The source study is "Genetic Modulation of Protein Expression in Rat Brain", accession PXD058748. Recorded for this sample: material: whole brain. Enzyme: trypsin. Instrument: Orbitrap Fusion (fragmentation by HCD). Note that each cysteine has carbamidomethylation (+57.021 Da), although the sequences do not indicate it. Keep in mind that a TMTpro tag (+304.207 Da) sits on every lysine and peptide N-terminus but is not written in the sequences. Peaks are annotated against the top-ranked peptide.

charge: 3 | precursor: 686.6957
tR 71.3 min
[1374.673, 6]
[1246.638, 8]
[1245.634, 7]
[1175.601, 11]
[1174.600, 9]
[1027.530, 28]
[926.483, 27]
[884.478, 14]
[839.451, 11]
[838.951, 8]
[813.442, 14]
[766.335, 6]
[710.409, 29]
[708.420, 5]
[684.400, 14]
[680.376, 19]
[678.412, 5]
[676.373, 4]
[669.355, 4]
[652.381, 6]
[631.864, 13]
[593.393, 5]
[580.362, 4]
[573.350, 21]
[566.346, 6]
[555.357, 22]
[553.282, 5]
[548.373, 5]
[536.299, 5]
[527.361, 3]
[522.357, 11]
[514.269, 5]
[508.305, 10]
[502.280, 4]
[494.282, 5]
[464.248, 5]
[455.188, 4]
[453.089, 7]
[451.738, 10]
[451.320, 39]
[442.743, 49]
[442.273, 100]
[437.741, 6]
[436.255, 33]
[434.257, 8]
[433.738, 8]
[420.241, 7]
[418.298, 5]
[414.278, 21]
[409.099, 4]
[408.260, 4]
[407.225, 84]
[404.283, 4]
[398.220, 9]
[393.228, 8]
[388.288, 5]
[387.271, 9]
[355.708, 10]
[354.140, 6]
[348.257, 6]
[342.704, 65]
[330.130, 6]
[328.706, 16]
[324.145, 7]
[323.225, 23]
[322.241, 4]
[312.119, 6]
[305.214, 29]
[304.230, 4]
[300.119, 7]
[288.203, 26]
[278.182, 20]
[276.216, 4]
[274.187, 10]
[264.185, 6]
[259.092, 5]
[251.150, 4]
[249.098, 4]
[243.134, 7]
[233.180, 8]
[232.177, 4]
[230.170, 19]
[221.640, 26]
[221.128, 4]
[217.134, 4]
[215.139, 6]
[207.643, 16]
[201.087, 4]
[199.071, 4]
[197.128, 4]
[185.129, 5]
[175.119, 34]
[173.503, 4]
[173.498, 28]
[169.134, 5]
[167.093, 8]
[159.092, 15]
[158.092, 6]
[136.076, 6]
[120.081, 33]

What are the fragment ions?
442.273: b1 | 407.225: b4(2+) | 342.704: b3(2+) | 442.743: b5(2+) | 175.119: y1 | 120.081: immonium F | 710.409: y5 | 305.214: tag ion | 1027.530: y8 | 926.483: y7 | 221.640: b1(2+) | 555.357: b2 | 414.278: a1 | 573.350: y4 | 278.182: b2(2+) | 159.092: immonium W | 684.400: b3 | 884.478: b5 | 813.442: b4 | 1175.601: y9 13C | 839.451: y6 | 355.708: y5(2+) | 274.187: y2 | 1174.600: y9 | 387.271: y3 | 398.220: b4-H2O(2+) | 433.738: b5-H2O(2+) | 1246.638: y10 13C | 324.145: internal HW | 243.134: internal LE | 1245.634: y10 | 158.092: y1-NH3 | 1374.673: y11 | 215.139: internal LE-CO | 354.140: internal SEH | 312.119: internal EEA-H2O | 330.130: internal EEA | 259.092: internal EE | 514.269: y8(2+) | 536.299: internal HWLV | 455.188: internal TSEH | 201.087: internal EA | 527.361: a2

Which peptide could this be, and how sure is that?
HLEEAFTSEHWLVR
Posterior probability: 99%
Not ruled out: none